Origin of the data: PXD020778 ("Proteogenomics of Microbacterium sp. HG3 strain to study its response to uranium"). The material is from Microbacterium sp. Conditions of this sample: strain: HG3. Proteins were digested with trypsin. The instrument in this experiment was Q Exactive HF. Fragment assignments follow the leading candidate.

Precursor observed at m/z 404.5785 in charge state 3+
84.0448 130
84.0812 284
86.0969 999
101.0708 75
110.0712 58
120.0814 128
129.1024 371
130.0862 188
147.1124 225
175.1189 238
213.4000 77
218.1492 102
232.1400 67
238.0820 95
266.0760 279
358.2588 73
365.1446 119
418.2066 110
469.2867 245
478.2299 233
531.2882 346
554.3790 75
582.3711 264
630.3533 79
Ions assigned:
mz,ion
86.10,Imm-L/I
531.29,y4
582.37,b5
469.29,b4
175.12,y1
84.04,Imm-Q-NH3
418.21,y3
630.35,y5
101.07,Imm-Q
554.38,a5
Possible sequences:
  RALQLVLQDR, probability 0.99
Modified residues: none
Calculated mass: 1210.7146 Da
Measured neutral mass: 1210.714 Da